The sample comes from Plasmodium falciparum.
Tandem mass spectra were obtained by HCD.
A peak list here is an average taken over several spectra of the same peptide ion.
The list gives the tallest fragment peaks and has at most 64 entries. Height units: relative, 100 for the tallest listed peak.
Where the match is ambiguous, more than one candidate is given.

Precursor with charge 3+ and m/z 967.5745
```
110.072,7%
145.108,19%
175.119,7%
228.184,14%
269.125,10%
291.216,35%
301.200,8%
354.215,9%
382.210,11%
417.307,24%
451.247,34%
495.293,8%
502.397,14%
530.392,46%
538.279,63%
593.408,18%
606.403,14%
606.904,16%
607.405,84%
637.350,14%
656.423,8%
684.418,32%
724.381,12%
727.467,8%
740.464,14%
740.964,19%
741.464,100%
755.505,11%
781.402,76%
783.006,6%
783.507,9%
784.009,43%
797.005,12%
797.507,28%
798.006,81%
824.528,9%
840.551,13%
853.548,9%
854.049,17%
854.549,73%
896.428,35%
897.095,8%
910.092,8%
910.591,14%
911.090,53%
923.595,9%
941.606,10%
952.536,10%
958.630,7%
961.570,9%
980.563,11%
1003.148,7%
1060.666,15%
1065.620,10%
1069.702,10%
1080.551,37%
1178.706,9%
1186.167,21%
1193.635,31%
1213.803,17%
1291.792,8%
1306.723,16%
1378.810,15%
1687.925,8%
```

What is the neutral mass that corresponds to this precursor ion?
Neutral mass = 3 × (m/z − 1.00728) = 2899.702 Da.

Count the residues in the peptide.
22 amino acid residues.

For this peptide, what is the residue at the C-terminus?
Lysine, written K.

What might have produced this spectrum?
[iTRAQ4plex]-K[iTRAQ4plex]LPQSVK[iTRAQ4plex]PGNIILIADGSVSC[Carbamidomethyl]K[iTRAQ4plex]
Probability correct: 0.99

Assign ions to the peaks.
741.464: b10^2; 607.405: b7^2; 798.006: b11^2; 781.402: y6; 854.549: b12^2; 538.279: y3; 911.090: b13^2; 530.392: b2; 1080.551: y9; 896.428: y7; 291.216: y1; 451.247: y2; 684.418: internal PQSVK[iTRAQ4plex]; 1193.635: y10; 417.307: b1; 1186.167: y20^2; 145.108: tag ion; 1213.803: b7; 1306.723: y11; 1060.666: b16^2; 502.397: a2; 637.350: y4; 724.381: y5; 382.210: internal PGNI; 980.563: y16^2; 755.505: b4; 941.606: b6; 269.125: internal PGN; 824.528: b5-H2O; 923.595: b6-H2O; 961.570: precursor-H2O^3; 495.293: internal PGNII; 1687.925: y15; 1003.148: b15^2; 958.630: b14-H2O^2

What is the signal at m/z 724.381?
Identity of m/z 724.381: y5 - the last 5 residues (SVSCK), charge 1+.